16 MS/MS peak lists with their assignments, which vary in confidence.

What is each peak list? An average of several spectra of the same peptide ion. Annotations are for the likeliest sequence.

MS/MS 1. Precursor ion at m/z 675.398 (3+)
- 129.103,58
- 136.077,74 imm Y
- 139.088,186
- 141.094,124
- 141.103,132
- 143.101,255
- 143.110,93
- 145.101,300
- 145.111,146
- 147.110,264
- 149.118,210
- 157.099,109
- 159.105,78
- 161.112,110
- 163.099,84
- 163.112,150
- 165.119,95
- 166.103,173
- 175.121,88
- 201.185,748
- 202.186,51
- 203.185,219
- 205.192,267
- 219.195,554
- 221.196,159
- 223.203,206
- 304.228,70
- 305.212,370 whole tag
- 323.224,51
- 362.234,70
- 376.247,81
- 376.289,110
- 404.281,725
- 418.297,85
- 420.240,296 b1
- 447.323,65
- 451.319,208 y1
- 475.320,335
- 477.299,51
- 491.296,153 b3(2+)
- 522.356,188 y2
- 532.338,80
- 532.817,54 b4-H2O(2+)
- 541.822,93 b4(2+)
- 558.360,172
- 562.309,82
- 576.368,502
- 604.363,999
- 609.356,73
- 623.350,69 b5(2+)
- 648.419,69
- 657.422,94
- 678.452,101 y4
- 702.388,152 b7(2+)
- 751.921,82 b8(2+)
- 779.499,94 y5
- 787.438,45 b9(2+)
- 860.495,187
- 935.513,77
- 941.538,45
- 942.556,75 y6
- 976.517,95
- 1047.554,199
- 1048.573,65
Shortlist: {"(itraq8)-DK(itraq8)ETYTGVAK(itraq8)": "high, 90%"}
Share of listed intensity explained: 18%
Bond coverage: 8 of 9

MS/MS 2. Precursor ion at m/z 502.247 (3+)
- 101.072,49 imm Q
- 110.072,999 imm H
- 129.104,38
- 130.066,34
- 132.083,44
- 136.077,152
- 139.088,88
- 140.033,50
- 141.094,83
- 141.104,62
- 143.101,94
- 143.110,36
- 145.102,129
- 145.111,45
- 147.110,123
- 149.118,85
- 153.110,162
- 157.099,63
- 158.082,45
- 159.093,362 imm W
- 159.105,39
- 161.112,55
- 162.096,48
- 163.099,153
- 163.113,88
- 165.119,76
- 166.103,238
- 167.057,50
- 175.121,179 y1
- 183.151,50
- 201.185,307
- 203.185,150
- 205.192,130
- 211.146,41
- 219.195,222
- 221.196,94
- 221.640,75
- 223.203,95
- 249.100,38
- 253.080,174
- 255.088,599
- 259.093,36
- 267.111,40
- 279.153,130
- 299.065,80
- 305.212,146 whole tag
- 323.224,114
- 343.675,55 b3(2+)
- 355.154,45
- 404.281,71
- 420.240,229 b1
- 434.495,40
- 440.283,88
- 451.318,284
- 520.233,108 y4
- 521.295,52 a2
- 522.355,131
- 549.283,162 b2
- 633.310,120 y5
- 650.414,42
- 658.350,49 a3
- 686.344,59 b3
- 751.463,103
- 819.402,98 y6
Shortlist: {"(itraq8)-DEHWIC(cam)GQR": "very high, 99%"}
Share of listed intensity explained: 34%
Bond coverage: 6 of 8

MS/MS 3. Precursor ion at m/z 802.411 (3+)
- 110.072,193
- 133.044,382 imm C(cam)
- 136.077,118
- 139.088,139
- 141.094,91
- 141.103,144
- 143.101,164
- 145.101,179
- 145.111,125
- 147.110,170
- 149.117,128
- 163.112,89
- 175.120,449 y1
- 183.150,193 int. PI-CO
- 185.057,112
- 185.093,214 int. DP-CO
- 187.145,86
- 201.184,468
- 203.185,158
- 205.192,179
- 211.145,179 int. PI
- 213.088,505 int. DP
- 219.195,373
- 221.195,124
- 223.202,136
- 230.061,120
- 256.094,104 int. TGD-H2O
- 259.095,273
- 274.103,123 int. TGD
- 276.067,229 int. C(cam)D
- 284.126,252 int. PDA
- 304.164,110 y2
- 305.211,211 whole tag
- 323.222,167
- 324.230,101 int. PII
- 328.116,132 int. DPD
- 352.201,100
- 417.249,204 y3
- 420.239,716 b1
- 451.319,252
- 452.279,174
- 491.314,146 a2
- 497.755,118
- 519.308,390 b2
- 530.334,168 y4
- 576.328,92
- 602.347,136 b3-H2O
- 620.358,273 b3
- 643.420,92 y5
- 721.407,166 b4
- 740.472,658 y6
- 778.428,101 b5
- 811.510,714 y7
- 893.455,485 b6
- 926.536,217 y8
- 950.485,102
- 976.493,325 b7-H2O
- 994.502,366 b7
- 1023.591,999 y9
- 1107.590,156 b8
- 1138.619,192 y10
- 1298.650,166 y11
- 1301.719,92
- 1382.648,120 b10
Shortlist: {"(itraq8)-DVTTGDTLC(cam)DPDAPIILER": "very high, 99%"}
Share of listed intensity explained: 68%
Bond coverage: 18 of 18

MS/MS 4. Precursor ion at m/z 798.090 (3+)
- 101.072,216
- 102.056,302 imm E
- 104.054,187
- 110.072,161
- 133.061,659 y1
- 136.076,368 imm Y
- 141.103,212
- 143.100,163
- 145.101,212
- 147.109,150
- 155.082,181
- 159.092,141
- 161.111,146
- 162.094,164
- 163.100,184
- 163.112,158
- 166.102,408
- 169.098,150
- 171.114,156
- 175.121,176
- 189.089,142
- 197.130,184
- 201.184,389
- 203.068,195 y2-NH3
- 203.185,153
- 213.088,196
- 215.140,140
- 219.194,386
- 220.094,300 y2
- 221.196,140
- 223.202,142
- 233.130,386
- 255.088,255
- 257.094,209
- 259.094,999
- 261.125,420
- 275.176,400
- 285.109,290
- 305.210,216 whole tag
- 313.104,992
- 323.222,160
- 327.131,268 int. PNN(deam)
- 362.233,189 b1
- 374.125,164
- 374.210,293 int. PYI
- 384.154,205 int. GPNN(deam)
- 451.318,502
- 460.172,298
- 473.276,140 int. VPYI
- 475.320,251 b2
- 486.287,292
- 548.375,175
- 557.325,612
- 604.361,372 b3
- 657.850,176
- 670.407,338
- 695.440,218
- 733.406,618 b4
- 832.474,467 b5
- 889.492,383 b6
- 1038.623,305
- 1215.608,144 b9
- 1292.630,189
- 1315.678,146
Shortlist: {"(itraq8)-GIEEVGPNN(deam)VPYIVATITSN": "low, 50%", "(itraq8)-GIEEVGPN(deam)NVPYIVATITSN": "low, 45%"}
The site of the modification is ambiguous.

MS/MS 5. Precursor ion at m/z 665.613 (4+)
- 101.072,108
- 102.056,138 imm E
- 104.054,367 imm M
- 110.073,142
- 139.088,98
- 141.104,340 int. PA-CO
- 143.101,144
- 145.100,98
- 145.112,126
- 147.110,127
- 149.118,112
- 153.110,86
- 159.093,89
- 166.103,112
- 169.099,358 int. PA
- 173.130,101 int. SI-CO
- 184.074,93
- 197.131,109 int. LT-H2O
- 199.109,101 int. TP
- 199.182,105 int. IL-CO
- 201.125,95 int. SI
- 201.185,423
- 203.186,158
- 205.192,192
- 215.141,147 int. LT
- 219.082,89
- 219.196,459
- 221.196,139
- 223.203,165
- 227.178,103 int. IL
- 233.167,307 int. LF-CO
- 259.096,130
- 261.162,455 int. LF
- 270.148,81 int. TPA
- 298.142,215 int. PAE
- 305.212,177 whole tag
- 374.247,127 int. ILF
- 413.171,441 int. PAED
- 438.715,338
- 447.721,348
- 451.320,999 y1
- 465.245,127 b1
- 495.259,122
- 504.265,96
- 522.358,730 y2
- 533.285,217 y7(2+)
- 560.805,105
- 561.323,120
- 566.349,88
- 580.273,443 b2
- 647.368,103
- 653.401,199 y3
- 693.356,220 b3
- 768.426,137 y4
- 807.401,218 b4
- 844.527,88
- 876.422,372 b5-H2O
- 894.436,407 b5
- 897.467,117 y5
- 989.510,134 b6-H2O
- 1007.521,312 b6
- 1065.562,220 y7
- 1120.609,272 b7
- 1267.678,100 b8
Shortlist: {"(itraq8)-C(cam)DLNSILFLLTPAEDMAK(itraq8)": "very high, 99%"}
Share of listed intensity explained: 67%
Bond coverage: 14 of 17

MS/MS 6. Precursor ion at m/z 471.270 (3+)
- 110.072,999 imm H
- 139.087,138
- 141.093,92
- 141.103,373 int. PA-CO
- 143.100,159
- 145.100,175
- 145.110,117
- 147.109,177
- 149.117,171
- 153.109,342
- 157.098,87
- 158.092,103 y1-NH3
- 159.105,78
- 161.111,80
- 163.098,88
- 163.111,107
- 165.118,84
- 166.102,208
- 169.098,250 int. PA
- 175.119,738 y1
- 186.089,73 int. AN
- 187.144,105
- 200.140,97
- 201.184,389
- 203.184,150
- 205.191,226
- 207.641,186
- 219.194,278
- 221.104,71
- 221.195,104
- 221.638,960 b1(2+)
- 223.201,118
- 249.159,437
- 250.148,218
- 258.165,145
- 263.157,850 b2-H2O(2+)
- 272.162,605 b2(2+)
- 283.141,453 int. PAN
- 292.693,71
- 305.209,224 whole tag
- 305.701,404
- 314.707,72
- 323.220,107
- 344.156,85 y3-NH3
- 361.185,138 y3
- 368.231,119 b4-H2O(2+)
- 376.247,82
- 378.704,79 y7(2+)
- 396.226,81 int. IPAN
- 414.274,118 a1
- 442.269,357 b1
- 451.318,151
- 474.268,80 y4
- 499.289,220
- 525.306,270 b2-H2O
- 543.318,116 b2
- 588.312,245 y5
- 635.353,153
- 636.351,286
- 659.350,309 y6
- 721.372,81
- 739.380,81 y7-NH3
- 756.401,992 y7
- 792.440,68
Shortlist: {"(itraq8)-HTIPANIADR": "very high, 99%"}
Share of listed intensity explained: 58%
Bond coverage: 8 of 9

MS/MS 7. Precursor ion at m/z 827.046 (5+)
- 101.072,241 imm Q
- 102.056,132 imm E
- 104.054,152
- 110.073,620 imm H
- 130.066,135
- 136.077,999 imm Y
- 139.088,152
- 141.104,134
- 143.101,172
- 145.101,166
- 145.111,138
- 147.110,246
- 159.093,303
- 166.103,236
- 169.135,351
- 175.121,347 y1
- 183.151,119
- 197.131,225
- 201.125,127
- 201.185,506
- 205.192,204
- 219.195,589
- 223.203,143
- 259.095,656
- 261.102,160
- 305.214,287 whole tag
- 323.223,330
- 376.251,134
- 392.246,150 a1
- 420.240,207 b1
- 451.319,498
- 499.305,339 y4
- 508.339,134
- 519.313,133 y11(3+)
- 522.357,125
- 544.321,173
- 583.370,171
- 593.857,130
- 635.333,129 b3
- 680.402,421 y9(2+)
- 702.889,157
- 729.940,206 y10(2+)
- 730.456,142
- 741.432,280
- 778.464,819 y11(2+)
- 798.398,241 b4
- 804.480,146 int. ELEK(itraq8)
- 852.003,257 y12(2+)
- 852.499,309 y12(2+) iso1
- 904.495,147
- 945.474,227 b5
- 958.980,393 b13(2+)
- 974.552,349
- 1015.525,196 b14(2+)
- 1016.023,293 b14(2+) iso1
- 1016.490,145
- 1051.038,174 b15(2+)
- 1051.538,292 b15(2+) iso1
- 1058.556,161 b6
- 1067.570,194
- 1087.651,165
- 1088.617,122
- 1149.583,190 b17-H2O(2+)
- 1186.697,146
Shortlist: {"(itraq8)-DQSYFLYTLSHEQIAQSLFPVGELEK(itraq8)PQVR": "high, 90%"}
Share of listed intensity explained: 48%
Bond coverage: 14 of 29

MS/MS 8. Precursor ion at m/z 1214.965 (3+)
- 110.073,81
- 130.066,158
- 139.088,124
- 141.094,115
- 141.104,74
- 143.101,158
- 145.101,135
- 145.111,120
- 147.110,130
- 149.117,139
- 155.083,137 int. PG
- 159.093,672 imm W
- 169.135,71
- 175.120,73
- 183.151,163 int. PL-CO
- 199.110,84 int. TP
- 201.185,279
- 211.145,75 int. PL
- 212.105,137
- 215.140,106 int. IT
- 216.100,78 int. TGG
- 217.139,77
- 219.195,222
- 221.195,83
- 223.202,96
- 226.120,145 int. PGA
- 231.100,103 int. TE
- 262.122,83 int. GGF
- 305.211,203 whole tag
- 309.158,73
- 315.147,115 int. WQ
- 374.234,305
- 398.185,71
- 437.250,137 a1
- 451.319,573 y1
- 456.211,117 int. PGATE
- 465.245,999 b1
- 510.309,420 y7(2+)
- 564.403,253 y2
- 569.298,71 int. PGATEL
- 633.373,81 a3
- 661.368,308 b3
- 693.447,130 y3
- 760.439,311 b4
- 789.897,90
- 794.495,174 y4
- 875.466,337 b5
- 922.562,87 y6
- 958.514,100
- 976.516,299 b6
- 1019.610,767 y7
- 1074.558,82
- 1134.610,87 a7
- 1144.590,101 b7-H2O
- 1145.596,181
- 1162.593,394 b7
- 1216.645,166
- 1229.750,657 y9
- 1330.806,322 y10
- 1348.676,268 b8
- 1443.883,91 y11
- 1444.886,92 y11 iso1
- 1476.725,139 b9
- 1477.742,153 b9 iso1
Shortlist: {"(itraq8)-C(cam)PVVDTWWQTETGGFMITPLPGATELK(itraq8)": "very high, 99%"}
Share of listed intensity explained: 74%
Bond coverage: 17 of 26

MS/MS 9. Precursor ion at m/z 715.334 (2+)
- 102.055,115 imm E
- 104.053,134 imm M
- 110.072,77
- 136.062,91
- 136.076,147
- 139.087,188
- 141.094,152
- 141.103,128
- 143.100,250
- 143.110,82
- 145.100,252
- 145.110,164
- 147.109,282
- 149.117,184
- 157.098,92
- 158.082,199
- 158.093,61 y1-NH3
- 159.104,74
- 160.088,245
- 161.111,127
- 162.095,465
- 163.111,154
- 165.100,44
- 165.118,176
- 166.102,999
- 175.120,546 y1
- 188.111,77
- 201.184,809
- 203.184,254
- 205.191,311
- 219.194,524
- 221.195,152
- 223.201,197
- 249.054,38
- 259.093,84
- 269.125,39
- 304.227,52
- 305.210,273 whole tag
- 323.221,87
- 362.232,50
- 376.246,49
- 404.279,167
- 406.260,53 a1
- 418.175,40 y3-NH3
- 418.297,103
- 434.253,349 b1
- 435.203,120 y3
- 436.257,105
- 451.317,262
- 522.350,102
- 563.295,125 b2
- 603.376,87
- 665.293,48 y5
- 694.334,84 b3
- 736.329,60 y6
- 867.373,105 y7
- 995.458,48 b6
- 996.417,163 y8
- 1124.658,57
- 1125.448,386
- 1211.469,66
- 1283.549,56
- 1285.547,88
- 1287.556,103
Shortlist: {"(itraq8)-EEMATEMER": "very high, 99%"}
Share of listed intensity explained: 21%
Bond coverage: 6 of 8

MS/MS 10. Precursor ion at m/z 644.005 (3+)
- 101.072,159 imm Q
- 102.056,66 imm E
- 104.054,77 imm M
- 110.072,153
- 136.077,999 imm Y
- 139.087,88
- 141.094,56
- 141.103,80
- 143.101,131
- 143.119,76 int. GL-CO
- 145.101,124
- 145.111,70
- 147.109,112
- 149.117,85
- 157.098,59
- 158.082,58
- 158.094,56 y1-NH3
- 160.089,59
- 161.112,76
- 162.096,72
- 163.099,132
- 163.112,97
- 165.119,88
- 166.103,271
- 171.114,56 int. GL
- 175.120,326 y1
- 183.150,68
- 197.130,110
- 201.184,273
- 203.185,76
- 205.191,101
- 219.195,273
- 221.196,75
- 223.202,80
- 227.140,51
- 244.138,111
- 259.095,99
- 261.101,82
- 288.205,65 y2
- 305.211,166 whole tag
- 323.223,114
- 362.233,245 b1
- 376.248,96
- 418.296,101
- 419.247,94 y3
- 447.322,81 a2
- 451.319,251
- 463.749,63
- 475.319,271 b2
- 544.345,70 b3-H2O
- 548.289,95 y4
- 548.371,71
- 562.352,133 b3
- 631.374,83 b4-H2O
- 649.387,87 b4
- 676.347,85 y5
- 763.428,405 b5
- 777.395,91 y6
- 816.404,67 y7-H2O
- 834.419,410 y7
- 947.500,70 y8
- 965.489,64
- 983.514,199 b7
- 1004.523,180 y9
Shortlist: {"(itraq8)-GLSSNYGLGTQEMLR": "very high, 99%"}
Share of listed intensity explained: 54%
Bond coverage: 14 of 14

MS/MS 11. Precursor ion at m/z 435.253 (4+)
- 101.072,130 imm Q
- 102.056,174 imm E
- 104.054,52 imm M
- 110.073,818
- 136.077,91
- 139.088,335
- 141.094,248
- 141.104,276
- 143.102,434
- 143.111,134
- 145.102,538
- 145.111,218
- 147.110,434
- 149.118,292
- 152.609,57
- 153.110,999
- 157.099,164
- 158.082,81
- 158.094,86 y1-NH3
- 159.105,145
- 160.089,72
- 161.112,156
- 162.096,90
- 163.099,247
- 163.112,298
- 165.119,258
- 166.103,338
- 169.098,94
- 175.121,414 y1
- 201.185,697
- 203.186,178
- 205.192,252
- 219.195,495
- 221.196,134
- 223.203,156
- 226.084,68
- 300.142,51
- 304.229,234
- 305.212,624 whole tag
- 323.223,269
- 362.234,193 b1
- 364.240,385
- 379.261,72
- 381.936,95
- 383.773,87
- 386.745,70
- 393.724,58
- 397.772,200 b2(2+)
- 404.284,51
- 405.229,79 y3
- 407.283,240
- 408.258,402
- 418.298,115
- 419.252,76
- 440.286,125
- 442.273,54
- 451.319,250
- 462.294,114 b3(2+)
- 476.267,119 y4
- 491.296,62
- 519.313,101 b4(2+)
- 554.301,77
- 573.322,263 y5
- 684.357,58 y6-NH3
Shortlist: {"(itraq8)-GK(itraq8)ENQPAMVR": "high, 90%"}
Share of listed intensity explained: 18%
Bond coverage: 8 of 9

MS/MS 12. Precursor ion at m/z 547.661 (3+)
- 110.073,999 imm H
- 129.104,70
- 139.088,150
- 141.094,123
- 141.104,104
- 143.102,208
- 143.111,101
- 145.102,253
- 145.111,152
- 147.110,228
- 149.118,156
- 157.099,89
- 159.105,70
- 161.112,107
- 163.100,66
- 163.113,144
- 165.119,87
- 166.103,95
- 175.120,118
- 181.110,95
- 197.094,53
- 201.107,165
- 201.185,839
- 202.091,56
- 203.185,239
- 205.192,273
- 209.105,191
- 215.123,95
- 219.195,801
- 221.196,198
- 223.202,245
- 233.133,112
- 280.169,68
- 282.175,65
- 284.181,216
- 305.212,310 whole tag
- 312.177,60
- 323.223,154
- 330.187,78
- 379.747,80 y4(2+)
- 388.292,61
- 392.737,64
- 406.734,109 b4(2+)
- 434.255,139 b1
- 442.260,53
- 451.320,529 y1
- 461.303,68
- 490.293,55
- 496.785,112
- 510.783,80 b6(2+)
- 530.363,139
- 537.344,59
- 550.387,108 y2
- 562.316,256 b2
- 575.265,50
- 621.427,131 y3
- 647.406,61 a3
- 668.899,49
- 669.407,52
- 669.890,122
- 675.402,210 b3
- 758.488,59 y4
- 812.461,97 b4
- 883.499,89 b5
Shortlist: {"(itraq8)-EQIHAHAVK(itraq8)": "very high, 99%"}
Share of listed intensity explained: 31%
Bond coverage: 8 of 8

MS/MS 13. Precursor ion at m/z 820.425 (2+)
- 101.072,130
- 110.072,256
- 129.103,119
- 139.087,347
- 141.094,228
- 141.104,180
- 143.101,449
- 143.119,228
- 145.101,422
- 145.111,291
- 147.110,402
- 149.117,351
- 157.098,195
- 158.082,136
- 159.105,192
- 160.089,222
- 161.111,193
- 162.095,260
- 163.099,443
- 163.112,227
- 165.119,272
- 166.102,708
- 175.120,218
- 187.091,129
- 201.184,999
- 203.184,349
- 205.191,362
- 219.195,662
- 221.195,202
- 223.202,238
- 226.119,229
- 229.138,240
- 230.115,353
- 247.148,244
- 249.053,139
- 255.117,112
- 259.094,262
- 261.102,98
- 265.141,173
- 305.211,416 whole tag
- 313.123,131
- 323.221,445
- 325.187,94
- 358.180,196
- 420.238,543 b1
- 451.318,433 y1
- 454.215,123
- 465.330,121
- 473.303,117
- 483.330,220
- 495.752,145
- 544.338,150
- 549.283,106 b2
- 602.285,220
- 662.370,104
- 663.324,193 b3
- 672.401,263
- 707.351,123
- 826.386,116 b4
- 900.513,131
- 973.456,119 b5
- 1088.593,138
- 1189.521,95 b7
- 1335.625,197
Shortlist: {"(itraq8)-DENYFTDK(itraq8)": "high, 90%"}
Share of listed intensity explained: 12%
Bond coverage: 6 of 7

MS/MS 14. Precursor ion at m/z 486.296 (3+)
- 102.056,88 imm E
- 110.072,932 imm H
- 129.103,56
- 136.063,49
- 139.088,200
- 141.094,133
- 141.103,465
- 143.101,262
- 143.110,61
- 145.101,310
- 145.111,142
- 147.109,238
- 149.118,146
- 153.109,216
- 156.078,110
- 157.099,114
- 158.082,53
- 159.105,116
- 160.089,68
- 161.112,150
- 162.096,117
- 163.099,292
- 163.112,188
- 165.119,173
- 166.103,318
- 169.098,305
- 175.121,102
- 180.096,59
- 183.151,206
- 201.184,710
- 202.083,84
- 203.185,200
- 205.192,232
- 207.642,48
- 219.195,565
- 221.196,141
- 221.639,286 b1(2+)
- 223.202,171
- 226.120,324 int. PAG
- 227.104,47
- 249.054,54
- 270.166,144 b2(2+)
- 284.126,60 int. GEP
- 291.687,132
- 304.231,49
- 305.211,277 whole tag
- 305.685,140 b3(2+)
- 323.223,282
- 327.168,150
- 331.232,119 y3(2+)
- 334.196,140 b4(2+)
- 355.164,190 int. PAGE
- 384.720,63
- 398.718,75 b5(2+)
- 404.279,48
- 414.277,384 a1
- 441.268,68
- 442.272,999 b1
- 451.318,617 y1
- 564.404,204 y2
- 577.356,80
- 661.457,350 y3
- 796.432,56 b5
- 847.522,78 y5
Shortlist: {"(itraq8)-HPAGEPLK(itraq8)": "very high, 99%"}
Share of listed intensity explained: 41%
Bond coverage: 7 of 7

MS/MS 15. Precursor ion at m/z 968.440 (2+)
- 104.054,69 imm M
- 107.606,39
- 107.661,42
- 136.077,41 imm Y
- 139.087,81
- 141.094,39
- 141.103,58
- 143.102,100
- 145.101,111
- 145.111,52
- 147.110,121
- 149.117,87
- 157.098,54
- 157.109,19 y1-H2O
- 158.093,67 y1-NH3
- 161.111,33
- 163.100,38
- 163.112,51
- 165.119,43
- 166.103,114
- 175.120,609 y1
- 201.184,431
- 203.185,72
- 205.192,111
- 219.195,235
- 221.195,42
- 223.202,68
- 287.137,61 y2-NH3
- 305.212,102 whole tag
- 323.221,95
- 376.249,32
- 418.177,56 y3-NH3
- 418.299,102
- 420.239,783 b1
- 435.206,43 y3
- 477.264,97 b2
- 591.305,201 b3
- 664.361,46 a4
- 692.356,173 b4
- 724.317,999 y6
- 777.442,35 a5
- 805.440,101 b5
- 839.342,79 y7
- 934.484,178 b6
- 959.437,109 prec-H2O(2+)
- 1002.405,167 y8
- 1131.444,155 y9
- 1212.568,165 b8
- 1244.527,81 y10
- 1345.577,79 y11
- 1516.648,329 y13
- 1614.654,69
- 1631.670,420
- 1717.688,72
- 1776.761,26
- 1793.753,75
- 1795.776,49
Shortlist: {"(itraq8)-DGNTIEYDGMTMER": "very high, 99%"}
Share of listed intensity explained: 62%
Bond coverage: 10 of 13

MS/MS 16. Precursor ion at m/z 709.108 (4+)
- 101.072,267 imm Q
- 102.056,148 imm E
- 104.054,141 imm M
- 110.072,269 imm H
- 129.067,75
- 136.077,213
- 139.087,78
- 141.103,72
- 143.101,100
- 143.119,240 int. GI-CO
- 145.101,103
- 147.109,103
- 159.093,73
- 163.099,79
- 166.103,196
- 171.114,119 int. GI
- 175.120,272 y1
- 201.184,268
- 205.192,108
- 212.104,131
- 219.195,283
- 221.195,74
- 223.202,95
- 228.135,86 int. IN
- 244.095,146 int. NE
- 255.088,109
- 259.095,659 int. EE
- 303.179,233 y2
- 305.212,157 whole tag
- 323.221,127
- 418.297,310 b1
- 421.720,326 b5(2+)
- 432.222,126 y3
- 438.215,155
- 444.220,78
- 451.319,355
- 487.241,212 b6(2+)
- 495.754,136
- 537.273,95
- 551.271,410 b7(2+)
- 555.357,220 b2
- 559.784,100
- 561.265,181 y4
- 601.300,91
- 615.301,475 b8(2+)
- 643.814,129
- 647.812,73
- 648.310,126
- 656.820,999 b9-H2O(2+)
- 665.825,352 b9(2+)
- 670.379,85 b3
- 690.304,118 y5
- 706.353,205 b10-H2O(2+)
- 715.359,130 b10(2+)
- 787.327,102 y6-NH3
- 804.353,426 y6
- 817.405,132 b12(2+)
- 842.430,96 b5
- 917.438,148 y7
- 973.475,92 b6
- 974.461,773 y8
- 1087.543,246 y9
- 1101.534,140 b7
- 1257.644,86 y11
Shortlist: {"(itraq8)-IHN(deam)GDMQQTVFGILGINEEEQR": "very high, 99%"}
Share of listed intensity explained: 72%
Bond coverage: 20 of 21

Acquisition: Organism(s): Escherichia coli. Fragmentation used: HCD.